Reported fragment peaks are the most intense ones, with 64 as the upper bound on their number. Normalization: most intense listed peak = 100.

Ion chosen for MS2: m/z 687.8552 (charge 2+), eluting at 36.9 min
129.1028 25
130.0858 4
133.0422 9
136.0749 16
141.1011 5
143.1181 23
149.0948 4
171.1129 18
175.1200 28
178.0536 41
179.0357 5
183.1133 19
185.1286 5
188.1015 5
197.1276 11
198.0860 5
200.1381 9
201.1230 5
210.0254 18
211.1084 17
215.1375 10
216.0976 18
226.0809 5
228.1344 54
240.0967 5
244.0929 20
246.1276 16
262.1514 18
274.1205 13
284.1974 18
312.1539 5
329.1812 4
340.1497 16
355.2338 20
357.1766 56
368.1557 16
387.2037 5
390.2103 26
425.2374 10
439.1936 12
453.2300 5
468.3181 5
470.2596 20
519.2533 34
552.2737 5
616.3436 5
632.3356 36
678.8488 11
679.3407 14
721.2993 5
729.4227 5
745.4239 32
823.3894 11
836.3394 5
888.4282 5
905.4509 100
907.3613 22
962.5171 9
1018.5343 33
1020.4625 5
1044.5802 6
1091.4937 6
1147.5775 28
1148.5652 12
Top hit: LNEIC(+57.02)LLEQSR [almost certain, 99%]
Elemental formula: C57H99N17O20S | Calculated mass: 1373.6973 Da | Matched intensity: 62% | Bond coverage: 9 of 10 | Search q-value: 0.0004 | Source protein: Probable spore coat protein DDB_G0283555 (DDB_G0283555, Q54QX2) | Species: Dictyostelium discoideum | Residues the ladder does not order: L1-N2
Assigned peaks: {"175.1200": "y1", "262.1514": "y2", "390.2103": "y3", "519.2533": "y4", "632.3356": "y5", "745.4239": "y6", "905.4509": "y7", "453.2300": "y7++", "1018.5343": "y8", "1147.5775": "y9", "228.1344": "b2", "357.1766": "b3", "470.2596": "b4", "888.4282": "y7-NH3", "211.1084": "b2-NH3", "340.1497": "b3-NH3", "200.1381": "a2", "329.1812": "a3", "678.8488": "precursor-H2O++", "679.3407": "precursor-NH3++", "188.1015": "internal QS-CO", "198.0860": "internal QS-H2O", "216.0976": "internal QS", "226.0809": "internal NE-H2O", "244.0929": "internal NE", "246.1276": "internal IC(+57.02)-CO", "274.1205": "internal IC(+57.02)", "387.2037": "internal IC(+57.02)L", "133.0422": "imm(C(cam))"}

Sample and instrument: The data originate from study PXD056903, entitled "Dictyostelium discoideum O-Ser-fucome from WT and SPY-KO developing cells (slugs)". This one is from Dictyostelium discoideum. Anti-FOS antibody bead immunoprecipitation from CHAPS lysate, elution with methylfucoside in urea, reduction, alkylation, LysC/trypsin digestion, C18 cleanup; nanoLC 75 min gradient, Q Exactive Plus, stepped HCD, top 20. Enzymatic digestion was performed using trypsin. Data were collected with HCD fragmentation on Q Exactive Plus.